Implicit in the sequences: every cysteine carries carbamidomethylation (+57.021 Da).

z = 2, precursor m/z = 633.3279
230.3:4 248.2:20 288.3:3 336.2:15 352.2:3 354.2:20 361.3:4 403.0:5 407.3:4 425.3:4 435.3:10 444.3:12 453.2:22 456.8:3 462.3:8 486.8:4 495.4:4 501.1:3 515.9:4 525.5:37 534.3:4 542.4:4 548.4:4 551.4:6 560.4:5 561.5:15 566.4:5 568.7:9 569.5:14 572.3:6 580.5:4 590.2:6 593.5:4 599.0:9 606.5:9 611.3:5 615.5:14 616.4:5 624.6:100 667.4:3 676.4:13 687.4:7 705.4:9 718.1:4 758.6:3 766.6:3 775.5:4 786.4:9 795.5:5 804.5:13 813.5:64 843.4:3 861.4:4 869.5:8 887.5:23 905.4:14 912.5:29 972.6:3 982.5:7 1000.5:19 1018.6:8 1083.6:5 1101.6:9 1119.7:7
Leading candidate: ESHVHDVTITK (prob. 0.99)
Modifications: none
Elemental formula: C54H88N16O19
Theoretical neutral mass: 1264.6412 Da
Intensity explained: 74%
Measured neutral mass: 1264.641 Da
Matched peaks: 230.3: y2-H2O | 248.2: y2 | 336.2: b3-H2O | 354.2: b3 | 361.3: y3 | 407.3: y7++ | 425.3: a4 | 435.3: b4-H2O | 444.3: y4-H2O | 453.2: b4 | 456.8: y8++ | 462.3: y4 | 525.5: y9++ | 561.5: y5 | 572.3: b5-H2O | 590.2: b5 | 624.6: p-H2O++ | 676.4: y6 | 687.4: b6-H2O | 705.4: b6 | 786.4: b7-H2O | 795.5: y7-H2O | 804.5: b7 | 813.5: y7 | 887.5: b8-H2O | 905.4: b8 | 912.5: y8 | 1000.5: b9-H2O | 1018.6: b9 | 1101.6: b10-H2O

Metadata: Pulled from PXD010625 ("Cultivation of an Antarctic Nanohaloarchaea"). The sample: run type: fraction series; organism: Candidatus Nanohaloarchaeum antarcticus with Halorubrum lacusprofundi (enrichment co-culture); material: cells (whole cell protein extract); extract: SDS-PAGE gel slice, in-gel trypsin digest; fraction: gel slice 52-95 kDa. Digestion: trypsin. Instrument | Orbitrap Fusion Lumos. Fragments were measured at unit resolution, so match them within 0.5 m/z.